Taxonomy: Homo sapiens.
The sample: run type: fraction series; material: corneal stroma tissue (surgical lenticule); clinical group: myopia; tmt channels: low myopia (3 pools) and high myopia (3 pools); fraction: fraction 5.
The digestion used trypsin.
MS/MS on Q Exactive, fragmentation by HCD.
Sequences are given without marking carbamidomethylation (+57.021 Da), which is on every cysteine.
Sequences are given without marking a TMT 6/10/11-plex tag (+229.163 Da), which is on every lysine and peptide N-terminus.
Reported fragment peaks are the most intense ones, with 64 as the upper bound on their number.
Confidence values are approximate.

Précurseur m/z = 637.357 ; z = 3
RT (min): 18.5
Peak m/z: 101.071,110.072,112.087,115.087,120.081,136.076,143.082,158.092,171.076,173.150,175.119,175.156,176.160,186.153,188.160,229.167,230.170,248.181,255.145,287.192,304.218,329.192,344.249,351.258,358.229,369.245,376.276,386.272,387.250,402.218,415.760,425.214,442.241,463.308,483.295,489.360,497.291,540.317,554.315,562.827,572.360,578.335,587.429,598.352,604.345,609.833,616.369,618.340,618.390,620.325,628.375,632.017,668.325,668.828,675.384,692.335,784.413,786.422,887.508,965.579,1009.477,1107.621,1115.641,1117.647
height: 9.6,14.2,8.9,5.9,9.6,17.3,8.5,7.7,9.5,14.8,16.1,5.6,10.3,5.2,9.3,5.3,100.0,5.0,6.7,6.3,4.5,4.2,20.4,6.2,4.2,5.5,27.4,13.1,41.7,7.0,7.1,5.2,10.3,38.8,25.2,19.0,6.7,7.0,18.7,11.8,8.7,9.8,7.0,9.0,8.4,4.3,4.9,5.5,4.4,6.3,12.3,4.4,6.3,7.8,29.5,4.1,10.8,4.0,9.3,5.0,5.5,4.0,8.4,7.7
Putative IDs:
1) KADGYNQPDSK	firm, 99%
Modified residues: only the fixed ones | Theoretical neutral mass: 1909.0514 Da | Share of listed intensity explained: 45% | Order taken from the database: A2-D3
Fragment annotation: 230.17 [intact tag], 387.25 [b3(2+)], 463.31 [y2], 675.38 [y4], 376.28 [y1], 554.32 [b6(2+)], 136.08 [Imm-Y], 578.34 [y3], 101.07 [Imm-Q], 415.76 [b4(2+)], 587.43 [b1], 497.29 [b5(2+)], 618.34 [b7(2+)], 609.83 [b7-NH3(2+)], 329.19 [y4-H2O(2+)], 786.42 [y5-NH3], 1107.62 [b6]